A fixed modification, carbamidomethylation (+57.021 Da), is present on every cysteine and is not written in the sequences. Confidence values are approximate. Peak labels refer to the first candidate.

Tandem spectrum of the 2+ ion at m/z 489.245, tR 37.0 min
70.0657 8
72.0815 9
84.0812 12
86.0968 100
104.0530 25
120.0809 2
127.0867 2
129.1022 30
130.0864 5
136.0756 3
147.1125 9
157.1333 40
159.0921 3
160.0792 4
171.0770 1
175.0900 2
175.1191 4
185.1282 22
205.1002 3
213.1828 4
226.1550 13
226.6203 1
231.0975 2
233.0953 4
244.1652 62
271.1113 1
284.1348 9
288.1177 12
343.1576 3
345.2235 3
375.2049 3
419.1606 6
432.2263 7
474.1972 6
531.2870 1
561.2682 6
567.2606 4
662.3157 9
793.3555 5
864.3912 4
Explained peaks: imm(L/I) = 86.0968 | y2 = 244.1652 | a2 = 157.1333 | y1-H2O = 129.1022 | imm(M) = 104.0530 | b2 = 185.1282 | y2-H2O = 226.1550 | internal SE[+14.0157]G = 288.1177 | imm(K-NH3) = 84.0812 | y1 = 147.1125 | y6 = 662.3157 | imm(P) = 70.0657 | y4 = 432.2263 | internal MSE[+14.0157]G = 419.1606 | y1-NH3 = 130.0864 | y7 = 793.3555 | y8 = 864.3912 | y3 = 375.2049 | internal SE[+14.0157] = 231.0975
Hits:
1. LAMSE[+14.0157]GMPK	45%
Precursor neutral mass: 976.475 Da

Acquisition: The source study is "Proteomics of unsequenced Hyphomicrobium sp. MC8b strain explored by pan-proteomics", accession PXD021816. Taxonomy: Hyphomicrobium sp. MC8b. The sample: strain: MC8b; material: cells; medium: mineral minimal medium; time: exponential phase; genome: PRJEB40967. Digested with trypsin. Acquisition was done on Q Exactive HF.